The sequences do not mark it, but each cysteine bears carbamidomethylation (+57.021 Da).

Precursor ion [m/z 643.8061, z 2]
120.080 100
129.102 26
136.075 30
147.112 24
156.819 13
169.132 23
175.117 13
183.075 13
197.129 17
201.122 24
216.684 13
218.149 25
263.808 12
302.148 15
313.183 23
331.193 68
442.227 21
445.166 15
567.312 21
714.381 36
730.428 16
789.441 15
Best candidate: (-17.03)-QAFDQFTTFAK
Est. probability: 99%
Mods: cyclisation to pyroglutamate on the N-terminus | Formula: C61H83N13O18 | Calculated mass: 1285.5979 Da | Precursor error: -0.2 ppm | Matched intensity: 53% | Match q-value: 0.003 | Source protein: Thioredoxin reductase-like selenoprotein T homolog selt-1.1 (selt-1.1, Q9U3N5) | Protein positions: 99-109 | Measured neutral mass: 1285.598 Da | Stretches of unproven order: Q1-A2, F3-D4, T7-F9
Peak identities:
120.080 100 imm F
129.102 26 y1-H2O+
136.075 30 unassigned
147.112 24 y1+
156.819 13 unassigned
169.132 23 unassigned
175.117 13 unassigned
183.075 13 b2+
197.129 17 unassigned
201.122 24 y2-NH3+
216.684 13 unassigned
218.149 25 y2+
263.808 12 unassigned
302.148 15 a3+
313.183 23 unassigned
331.193 68 unassigned
442.227 21 unassigned
445.166 15 b4+
567.312 21 y5+
714.381 36 y6+
730.428 16 unassigned
789.441 15 unassigned

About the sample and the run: Origin (species): Caenorhabditis elegans. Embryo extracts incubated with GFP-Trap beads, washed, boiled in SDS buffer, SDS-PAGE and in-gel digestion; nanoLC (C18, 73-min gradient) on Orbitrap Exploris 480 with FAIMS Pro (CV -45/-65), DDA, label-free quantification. Experimental condition: material: embryos; treatment: heat stress (26 °C); extract: GFP-Trap immunoprecipitation. The protease here was trypsin. Data were collected with HCD fragmentation on Orbitrap Exploris 480.